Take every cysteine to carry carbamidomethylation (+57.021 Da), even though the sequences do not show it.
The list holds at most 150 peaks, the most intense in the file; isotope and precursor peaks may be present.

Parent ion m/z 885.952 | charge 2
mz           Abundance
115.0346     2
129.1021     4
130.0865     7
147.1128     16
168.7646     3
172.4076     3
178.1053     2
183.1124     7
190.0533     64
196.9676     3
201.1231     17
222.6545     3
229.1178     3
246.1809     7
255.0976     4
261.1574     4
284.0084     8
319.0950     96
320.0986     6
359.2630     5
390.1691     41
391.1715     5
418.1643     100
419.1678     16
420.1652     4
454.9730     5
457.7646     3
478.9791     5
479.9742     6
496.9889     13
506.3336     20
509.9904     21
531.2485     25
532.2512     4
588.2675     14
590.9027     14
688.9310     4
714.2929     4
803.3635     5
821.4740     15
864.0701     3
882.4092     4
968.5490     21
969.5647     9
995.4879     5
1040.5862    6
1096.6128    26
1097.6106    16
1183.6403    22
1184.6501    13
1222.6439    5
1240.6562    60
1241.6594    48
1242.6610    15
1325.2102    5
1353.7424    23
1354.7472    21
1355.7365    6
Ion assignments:
y1-H2O 129.10
y1-NH3 130.09
y1 147.11
b1 190.05
EV-CO internal 201.12
EV internal 229.12
y2 246.18
b2-CH4SO 255.10
FL internal 261.16
b2 319.10
b2 iso1 320.10
y3 359.26
a3 390.17
a3 iso1 391.17
b3 418.16
b3 iso1 419.17
y4 506.33
b4 531.25
b4 iso1 532.25
b5 588.27
b8 803.36
y7 821.47
y8 968.55
y10 1096.61
y10 iso1 1097.61
y11 1183.64
y11 iso1 1184.65
y12-H2O 1222.64
y12 1240.66
y12 iso1 1241.66
y12 iso2 1242.66
y13 1353.74
y13 iso1 1354.75
Leading candidate: [Acetyl]-M[Oxidation]EVLGSGAFSEVFLVK
ID confidence: 99%
Runners-up: n/a
PTMs: acetylation on the N-terminus and oxidation on M1
Formula: C81H127N17O25S
Matched intensity: 83%
Backbone bonds with an ion: 12 of 15
Order taken from the database: G7-A8, S10-V12

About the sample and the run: Species: Homo sapiens. Fragmentation = HCD.